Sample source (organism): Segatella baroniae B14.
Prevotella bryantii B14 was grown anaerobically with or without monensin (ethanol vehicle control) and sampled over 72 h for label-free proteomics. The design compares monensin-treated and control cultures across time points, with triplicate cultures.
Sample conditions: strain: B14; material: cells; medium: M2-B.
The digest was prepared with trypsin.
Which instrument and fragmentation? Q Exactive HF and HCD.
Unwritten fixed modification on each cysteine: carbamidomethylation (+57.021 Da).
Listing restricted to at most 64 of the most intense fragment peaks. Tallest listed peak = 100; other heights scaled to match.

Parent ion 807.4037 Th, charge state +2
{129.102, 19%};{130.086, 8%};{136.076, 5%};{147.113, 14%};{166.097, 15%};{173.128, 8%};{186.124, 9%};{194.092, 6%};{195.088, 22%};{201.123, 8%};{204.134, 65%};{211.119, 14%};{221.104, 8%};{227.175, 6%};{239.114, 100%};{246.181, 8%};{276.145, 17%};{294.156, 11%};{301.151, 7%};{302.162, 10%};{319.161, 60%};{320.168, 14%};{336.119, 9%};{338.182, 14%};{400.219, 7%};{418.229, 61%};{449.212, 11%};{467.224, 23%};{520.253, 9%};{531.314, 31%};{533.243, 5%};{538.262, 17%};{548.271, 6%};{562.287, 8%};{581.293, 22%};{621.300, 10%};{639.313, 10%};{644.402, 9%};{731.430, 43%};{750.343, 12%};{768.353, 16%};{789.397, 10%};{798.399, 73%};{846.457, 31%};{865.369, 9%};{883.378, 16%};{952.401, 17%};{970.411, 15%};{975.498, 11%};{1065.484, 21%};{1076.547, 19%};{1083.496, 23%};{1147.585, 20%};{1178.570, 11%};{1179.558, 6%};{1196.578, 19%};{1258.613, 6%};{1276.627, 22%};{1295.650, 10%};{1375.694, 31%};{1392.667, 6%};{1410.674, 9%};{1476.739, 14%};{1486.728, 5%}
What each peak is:
129.102 y1-H2O
130.086 y1-NH3
147.113 y1
173.128 TV-CO internal
186.124 y2-H2O
201.123 TV internal
204.134 y2
211.119 a2
221.104 b2-H2O
227.175 II internal
239.114 b2
301.151 y3-H2O
319.161 y3
320.168 b3-H2O
338.182 b3
400.219 y4-H2O
418.229 y4
449.212 b4-H2O
467.224 b4
520.253 b5-H2O
531.314 y5
533.243 b10-H2O^2+
538.262 b5
621.300 b6-H2O
639.313 b6
644.402 y6
731.430 y7
750.343 b7-H2O
768.353 b7
798.399 prec-H2O^2+
846.457 y8
865.369 b8-H2O
883.378 b8
952.401 b9-H2O
970.411 b9
975.498 y9
1065.484 b10-H2O
1076.547 y10
1083.496 b10
1147.585 y11
1178.570 b11-H2O
1179.558 b11-NH3
1196.578 b11
1258.613 y12-H2O
1276.627 y12
1295.650 b12
1375.694 y13
1392.667 b13-H2O
1410.674 b13
1476.739 y14
Call: HTVEATEN(+0.98)SIIVDGK (confidence 99%)
PTMs: deamidation on N8; Formula: C68H112N18O27; Precursor error: -1.0 ppm; Intensity explained: 87%; Bonds covered: 14 of 14; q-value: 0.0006; From protein: Glyceraldehyde-3-phosphate dehydrogenase (gap, D8DZJ1); Stretches of unproven order: none